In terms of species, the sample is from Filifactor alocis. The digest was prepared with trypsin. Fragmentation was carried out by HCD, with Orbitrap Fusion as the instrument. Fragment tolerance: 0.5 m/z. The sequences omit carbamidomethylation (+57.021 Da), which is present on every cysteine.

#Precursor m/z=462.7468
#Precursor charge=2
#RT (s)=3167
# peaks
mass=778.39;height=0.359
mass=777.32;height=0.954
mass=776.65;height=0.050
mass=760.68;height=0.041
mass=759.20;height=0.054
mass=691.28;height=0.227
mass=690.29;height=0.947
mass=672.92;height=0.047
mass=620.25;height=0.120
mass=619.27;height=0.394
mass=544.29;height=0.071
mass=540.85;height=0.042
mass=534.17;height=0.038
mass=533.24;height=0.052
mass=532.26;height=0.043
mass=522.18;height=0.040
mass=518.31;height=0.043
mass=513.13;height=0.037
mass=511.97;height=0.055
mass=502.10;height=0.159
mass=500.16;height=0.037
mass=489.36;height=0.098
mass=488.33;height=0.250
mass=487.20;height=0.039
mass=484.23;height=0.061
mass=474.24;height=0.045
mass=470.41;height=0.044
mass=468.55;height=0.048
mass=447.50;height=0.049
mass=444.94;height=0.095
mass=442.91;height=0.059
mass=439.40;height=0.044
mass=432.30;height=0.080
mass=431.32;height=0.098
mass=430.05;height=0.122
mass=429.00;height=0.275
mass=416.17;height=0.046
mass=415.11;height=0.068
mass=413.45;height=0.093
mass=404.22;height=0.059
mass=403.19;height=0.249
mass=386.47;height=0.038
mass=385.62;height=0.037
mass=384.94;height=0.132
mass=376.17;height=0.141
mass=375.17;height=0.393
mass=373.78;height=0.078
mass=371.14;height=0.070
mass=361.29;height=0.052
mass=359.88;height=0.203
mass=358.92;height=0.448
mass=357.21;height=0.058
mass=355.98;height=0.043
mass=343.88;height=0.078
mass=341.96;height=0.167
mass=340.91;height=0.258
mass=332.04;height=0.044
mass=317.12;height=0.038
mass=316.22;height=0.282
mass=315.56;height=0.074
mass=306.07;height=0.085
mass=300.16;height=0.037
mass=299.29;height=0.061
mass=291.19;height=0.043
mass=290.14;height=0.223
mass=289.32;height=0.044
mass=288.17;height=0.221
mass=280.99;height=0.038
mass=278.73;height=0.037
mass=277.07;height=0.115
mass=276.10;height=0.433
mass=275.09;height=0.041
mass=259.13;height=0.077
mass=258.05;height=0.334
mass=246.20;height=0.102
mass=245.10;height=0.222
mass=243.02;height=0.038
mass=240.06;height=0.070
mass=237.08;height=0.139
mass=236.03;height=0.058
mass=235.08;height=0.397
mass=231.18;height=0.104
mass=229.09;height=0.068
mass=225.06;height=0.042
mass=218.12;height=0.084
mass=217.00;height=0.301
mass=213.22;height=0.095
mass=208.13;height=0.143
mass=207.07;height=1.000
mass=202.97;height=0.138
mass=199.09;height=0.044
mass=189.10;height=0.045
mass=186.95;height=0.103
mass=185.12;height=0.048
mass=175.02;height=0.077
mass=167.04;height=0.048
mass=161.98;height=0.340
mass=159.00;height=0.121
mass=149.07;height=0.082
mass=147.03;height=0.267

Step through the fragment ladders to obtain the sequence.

The precursor sits at m/z 462.7468 with charge 2+, so the neutral mass is 923.479 Da.

y ladder from the C-terminus, baseline water + proton = 19.018:
y1 147.03: +128.01 = K/Q
y2 276.10: +129.07 = E
y3 375.17: +99.07 = V
y4 488.33: +113.16 = L/I
y5 619.27: +130.94 = M
y6 690.29: +71.02 = A
y7 777.32: +87.03 = S
MH+ - last y ion: 147.17 = F

b series | from N-terminus | start H+ (1.007):
b2 235.08: +234.07 = a gap that may be A + Y, or F + S, or H + P, or M(+15.99) + S (this step gives no order)
b3 306.07: +70.99 = A

The peptide comes out as FSAMLVEK, calculated mass 923.479 Da. Caveat: nothing in these steps tells L from I or K from Q.

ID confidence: high
Identified fragments:
m/z 147.03: y1
m/z 207.07: a2
m/z 217.00: b2-H2O
m/z 235.08: b2
m/z 258.05: y2-H2O
m/z 276.10: y2
m/z 288.17: b3-H2O
m/z 306.07: b3
m/z 375.17: y3
m/z 376.17: y3+i
m/z 488.33: y4
m/z 489.36: y4+i
m/z 532.26: b5-H2O
m/z 619.27: y5
m/z 620.25: y5+i
m/z 690.29: y6
m/z 691.28: y6+i
m/z 777.32: y7